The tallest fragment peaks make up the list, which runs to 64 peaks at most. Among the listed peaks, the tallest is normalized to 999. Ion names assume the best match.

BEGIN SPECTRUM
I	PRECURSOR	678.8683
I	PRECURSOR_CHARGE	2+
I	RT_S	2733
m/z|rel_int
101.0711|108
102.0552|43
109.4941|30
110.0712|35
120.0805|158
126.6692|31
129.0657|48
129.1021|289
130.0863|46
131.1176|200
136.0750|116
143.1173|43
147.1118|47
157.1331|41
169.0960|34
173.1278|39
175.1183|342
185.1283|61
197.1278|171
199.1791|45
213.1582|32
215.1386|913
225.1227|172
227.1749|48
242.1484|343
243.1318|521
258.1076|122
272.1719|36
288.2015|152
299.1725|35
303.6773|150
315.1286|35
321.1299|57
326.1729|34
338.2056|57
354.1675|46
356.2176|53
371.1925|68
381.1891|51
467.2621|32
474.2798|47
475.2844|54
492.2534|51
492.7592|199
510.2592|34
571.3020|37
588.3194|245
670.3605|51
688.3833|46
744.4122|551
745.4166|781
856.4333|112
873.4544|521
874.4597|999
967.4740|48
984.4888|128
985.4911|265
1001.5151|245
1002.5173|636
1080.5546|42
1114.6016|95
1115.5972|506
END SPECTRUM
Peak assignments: 175.1183 [y1], 288.2015 [y2], 474.2798 [y3], 588.3194 [y4], 744.4122 [y6], 873.4544 [y7], 1001.5151 [y8], 1114.6016 [y9], 243.1318 [b2], 356.2176 [b3], 571.3020 [y4-NH3], 856.4333 [y7-NH3], 984.4888 [y8-NH3], 492.2534 [y8-H2O^2+], 225.1227 [b2-H2O], 338.2056 [b3-H2O], 102.0552 [a1], 215.1386 [a2], 670.3605 [parent-NH3^2+], 199.1791 [int(IL-CO)], 227.1749 [int(IL)], 242.1484 [int(LQ)], 258.1076 [int(QE)], 315.1286 [int(QEG)], 371.1925 [int(LQE)], 101.0711 [imm Q]
Call: EILQEGVNWLR
How sure: 99%
Formula: C61H97N17O18
Calculated mass: 1355.7197 Da
Intensity explained: 48%
Order not shown by the fragments: E1-I2, G6-V7

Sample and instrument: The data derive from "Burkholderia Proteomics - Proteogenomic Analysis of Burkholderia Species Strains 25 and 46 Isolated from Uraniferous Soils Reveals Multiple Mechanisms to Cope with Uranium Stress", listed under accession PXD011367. Organism: Burkholderia sp. H5.7(2011). Experimental condition: strain: SRS-46; genome: SAMN08567954; material: cells; treatment: uranyl nitrate; dose: 1000 µM uranium; time: 1 day; medium: 4 M medium with 0.04% yeast extract. Digestion: trypsin. The data come from Q Exactive.